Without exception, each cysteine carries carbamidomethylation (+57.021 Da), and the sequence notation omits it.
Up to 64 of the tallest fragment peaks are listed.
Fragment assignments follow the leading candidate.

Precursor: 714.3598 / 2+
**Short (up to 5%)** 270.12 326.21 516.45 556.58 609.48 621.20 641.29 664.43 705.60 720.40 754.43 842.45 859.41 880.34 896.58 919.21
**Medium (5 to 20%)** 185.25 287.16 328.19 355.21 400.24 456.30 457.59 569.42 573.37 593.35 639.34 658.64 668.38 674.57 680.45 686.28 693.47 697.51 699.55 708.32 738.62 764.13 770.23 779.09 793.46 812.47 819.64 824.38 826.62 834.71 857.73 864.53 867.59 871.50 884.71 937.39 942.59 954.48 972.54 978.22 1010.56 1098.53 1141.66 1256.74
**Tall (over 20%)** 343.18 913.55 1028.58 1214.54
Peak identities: y(9) = 1028.58 | y(3) = 343.18 | y(8) = 913.55 | b(3) = 287.16 | y(4) = 456.30 | y(7) = 812.47 | y(6) = 697.51 | y(10) = 1141.66 | y(11) = 1256.74 | y(5) = 569.42 | b(9)-H2O = 954.48 | y(9)-H2O = 1010.56 | b(9) = 972.54 | b(4) = 400.24 | y(6)-NH3 = 680.45 | b(8)-NH3 = 842.45 | b(3)-NH3 = 270.12 | y(3)-NH3 = 326.21 | b(8) = 859.41 | y(8)-NH3 = 896.58
Plausible peptides:
1) GNDIDTDQIIPAR 0.99
Mods: none; Molecular formula: C59H98N18O23; Error: -0.1 ppm; Matched intensity: 53%; Backbone bonds with an ion: 9 of 12; Precursor neutral mass: 1426.705 Da

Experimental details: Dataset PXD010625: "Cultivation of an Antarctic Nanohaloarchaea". Sample conditions: run type: fraction series; organism: Candidatus Nanohaloarchaeum antarcticus with Halorubrum lacusprofundi (enrichment co-culture); material: cells (whole cell protein extract); extract: SDS-PAGE gel slice, in-gel trypsin digest; fraction: gel slice below 52 kDa. Digestion enzyme: trypsin. Instrument: Orbitrap Fusion Lumos. Fragment tolerance: 0.5 m/z.